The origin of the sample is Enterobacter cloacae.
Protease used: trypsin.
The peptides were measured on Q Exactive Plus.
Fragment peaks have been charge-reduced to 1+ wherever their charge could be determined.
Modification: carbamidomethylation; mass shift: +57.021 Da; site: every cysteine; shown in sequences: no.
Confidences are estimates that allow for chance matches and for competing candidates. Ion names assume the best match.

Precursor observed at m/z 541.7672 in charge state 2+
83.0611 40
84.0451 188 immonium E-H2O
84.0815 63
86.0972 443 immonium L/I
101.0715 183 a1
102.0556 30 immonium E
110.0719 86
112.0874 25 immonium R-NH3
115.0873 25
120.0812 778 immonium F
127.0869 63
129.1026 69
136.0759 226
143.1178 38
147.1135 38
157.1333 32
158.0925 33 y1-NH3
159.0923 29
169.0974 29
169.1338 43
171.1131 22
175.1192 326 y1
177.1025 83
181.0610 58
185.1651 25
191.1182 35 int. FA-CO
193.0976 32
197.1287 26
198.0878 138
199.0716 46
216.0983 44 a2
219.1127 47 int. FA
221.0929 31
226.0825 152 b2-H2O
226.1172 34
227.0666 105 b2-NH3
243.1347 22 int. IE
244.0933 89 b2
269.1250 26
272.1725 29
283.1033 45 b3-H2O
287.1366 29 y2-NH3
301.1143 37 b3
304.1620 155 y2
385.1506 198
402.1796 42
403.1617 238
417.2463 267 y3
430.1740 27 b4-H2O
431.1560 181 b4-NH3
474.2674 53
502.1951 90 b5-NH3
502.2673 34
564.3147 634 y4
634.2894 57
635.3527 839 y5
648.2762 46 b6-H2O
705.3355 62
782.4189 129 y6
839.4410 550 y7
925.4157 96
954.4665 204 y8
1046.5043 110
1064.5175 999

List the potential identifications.
QDGFAFIER (confidence 0.99)

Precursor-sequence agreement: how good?
The expected m/z is 541.7669, making the error +0.5 ppm.

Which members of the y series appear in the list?
y1, y2, y3, y4, y5, y6, y7 and y8.

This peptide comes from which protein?
tRNA-modifying protein YgfZ (ygfZ, A0A0M7IT68), residues 79 to 87; number of other genes with the same peptide: 6.

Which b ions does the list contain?
b2 and b3.